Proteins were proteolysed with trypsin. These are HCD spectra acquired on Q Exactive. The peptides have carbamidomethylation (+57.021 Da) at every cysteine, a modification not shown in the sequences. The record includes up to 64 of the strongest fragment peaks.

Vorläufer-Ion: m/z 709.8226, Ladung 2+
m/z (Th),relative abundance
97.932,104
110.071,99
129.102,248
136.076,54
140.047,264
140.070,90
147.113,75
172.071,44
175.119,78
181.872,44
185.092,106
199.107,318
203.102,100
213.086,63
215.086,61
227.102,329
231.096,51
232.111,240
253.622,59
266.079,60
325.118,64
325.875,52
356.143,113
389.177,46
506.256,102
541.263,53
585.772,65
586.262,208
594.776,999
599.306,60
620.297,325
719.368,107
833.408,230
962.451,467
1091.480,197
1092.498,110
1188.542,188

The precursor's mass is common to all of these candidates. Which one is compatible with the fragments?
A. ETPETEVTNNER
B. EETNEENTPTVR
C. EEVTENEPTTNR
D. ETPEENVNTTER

Option D: ETPEENVNTTER.

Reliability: 99%
Peak annotations: y1 at 175.119, TP internal at 199.107, a2 at 203.102, b2-H2O at 213.086, PE internal at 227.102, b2 at 231.096, PEE internal at 356.143, y4 at 506.256, y10-H2O(2+) at 585.772, y10-NH3(2+) at 586.262, y10(2+) at 594.776, y5 at 620.297, y6 at 719.368, y7 at 833.408, y8 at 962.451, y9 at 1091.480, y10 at 1188.542